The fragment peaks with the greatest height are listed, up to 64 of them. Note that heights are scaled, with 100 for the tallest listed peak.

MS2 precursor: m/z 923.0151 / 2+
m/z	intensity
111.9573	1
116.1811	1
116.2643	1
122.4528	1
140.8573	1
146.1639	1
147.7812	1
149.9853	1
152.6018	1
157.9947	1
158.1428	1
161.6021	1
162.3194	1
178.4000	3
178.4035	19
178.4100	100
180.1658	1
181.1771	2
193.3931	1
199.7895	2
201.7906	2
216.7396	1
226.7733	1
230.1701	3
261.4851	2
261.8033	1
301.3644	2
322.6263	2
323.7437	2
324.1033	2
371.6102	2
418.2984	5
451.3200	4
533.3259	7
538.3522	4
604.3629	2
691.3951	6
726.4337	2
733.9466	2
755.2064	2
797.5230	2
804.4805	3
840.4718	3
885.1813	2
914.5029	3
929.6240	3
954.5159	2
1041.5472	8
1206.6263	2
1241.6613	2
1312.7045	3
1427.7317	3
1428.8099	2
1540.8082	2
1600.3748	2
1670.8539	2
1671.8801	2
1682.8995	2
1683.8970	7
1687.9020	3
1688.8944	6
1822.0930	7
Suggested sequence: [+304.2071]-LDASISNNSTSK[+304.2071]
Certainty: 0.99
Other contenders: none found
Modifications: a TMTpro tag on the N-terminus and a TMTpro tag on K12 | Formula: C65[13C]14H135N17[15N]4O28 | Calculated mass: 1844.0137 Da | Backbone bonds with an ion: 11 of 11 | From protein: Ski-like protein (SKIL, P12757) | Organism: Homo sapiens | Observed mass: 1844.016 Da
Fragment ions: y7+ (1041.5472), b2+ (533.3259), b4+ (691.3951), b1+ (418.2984), y2+ (538.3522), y1+ (451.3200), b5+ (804.4805), precursor-NH3++ (914.5029), y10+ (1312.7045), y11+ (1427.7317), y5+ (840.4718), y9+ (1241.6613), y4+ (726.4337), b3+ (604.3629), b9+ (1206.6263), y6+ (954.5159)

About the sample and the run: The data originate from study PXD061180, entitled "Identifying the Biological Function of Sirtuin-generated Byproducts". The sample analysed here came from Homo sapiens. The sample: strain: HCT116; material: cell lysate; extract: soluble fraction after 48-58 °C heat gradient; multiplexed treatments: water control, O-acetyl-ADP-ribose, ADP-ribose, nicotinamide, NAD, AMP (1 mM each). The protease used was trypsin. MS instrument: Orbitrap Fusion Lumos | fragmentation: HCD.